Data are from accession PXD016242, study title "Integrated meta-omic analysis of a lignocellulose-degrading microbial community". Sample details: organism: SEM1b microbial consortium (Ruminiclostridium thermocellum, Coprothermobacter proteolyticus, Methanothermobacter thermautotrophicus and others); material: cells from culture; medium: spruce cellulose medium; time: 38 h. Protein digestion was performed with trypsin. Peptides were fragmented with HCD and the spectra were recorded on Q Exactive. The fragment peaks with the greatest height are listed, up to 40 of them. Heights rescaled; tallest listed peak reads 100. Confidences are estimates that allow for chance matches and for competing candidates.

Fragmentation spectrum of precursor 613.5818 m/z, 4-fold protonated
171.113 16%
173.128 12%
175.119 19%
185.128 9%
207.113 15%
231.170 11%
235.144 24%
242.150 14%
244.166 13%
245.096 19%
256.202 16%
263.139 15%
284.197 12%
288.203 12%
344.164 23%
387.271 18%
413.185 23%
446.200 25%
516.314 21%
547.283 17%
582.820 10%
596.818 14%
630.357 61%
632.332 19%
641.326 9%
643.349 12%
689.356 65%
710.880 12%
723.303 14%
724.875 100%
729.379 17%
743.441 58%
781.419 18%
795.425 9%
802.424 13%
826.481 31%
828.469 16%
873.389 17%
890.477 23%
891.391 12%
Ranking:
* LGAFYHLPHGVANALM[+15.9949]INEVIR | secure
Modifications: oxidation on M16
Elemental formula: C112H175N31O29S
Calculated mass: 2450.2893 Da
Explained intensity: 61%
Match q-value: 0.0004
Protein's organism: Acetivibrio thermocellus
Order not shown by the fragments: L1-G2, F4-L7, P8-G10
Annotation: [(175.119, "y1+"), (288.203, "y2+"), (387.271, "y3+"), (516.314, "y4+"), (630.357, "y5+"), (743.441, "y6+"), (890.477, "y7+"), (171.113, "b2+"), (242.150, "b3+"), (802.424, "b7+"), (547.283, "b10++"), (596.818, "b11++"), (632.332, "b12++"), (689.356, "b13++"), (724.875, "b14++"), (781.419, "b15++"), (826.481, "y7-CH4SO+"), (185.128, "internal AL")]